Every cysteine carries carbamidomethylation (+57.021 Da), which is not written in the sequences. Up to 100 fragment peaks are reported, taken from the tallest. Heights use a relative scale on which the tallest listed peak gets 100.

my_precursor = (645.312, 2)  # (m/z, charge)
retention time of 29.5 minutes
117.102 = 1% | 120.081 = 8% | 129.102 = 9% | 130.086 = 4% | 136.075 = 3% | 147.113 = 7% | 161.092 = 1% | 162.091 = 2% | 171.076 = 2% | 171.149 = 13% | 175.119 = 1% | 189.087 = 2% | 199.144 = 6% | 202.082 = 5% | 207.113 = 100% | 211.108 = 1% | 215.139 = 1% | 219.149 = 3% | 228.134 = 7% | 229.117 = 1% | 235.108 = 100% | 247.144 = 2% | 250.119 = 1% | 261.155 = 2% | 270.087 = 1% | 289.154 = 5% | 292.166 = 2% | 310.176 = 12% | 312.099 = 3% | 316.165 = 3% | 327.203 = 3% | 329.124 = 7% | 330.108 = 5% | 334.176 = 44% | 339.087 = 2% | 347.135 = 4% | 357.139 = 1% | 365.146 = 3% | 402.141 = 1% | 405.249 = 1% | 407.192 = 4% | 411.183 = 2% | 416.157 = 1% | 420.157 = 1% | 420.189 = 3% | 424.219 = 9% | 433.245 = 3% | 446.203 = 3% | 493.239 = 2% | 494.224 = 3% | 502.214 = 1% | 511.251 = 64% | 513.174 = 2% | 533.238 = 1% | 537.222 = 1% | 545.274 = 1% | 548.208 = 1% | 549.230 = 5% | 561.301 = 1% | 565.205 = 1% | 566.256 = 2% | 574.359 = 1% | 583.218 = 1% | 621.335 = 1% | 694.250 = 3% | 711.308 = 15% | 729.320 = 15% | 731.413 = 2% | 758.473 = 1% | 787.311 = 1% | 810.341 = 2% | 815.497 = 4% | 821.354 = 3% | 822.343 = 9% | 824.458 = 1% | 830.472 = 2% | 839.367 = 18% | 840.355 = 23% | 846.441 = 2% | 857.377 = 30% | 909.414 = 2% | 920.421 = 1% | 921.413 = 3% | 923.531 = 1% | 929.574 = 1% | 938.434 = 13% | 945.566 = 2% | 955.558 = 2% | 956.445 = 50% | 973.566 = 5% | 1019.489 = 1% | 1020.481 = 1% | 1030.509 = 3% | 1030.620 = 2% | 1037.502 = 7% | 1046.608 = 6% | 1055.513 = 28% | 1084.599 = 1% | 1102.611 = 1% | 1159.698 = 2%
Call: SFVVQW[+31.9898]SNYK
Conf.: 90%
Modified residues: dioxidation on W6; Chemical formula: C60H84N14O18; Calculated mass: 1288.6088 Da; Cleavages seen: 8 of 9; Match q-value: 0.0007; Protein match: Secretion system C-terminal sorting domain-containing protein (Fjoh_2150, A5FHZ4); Residues: 167-176; Organism: Flavobacterium johnsoniae; Neutral mass: 1288.609 Da
Fragment annotation: {"y1": 147.113, "y2": 310.176, "y3": 424.219, "y4": 511.251, "y5": 729.320, "y6": 857.377, "y7": 956.445, "y8": 1055.513, "b2": 235.108, "b3": 334.176, "b4": 433.245, "b5": 561.301, "y1-H2O": 129.102, "y1-NH3": 130.086, "y2-H2O": 292.166, "y3-NH3": 407.192, "y4-H2O": 493.239, "y4-NH3": 494.224, "y5-H2O": 711.308, "y6-H2O": 839.367, "y6-NH3": 840.355, "y6-H2O^2+": 420.189, "y7-H2O": 938.434, "y8-H2O": 1037.502, "b3-H2O": 316.165, "a2": 207.113, "a4": 405.249, "internal VV-CO": 171.149, "internal VV": 199.144, "internal SN": 202.082, "internal FV-CO": 219.149, "internal VQ": 228.134, "internal FV": 247.144, "internal VVQ": 327.203, "internal QW[+31.9898]": 347.135, "internal SNY": 365.146, "internal VQW[+31.9898]": 446.203, "internal VQW[+31.9898]S": 533.238, "internal VVQW[+31.9898]": 545.274, "internal QW[+31.9898]SN": 548.208, "internal W[+31.9898]SNY": 583.218, "F immonium": 120.081, "Y immonium": 136.075}

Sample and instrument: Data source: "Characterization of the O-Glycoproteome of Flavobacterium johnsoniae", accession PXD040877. Organism: Flavobacterium johnsoniae UW101. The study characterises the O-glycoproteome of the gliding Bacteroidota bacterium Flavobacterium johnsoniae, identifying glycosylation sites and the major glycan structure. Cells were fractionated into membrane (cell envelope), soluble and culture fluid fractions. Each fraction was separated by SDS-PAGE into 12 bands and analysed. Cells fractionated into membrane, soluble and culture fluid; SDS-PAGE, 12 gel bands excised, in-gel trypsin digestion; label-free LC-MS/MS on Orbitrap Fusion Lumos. The sample: strain: UW101; extract: SDS-PAGE gel bands, trypsin digest. The sample was digested using trypsin. Recorded on Orbitrap Fusion Lumos.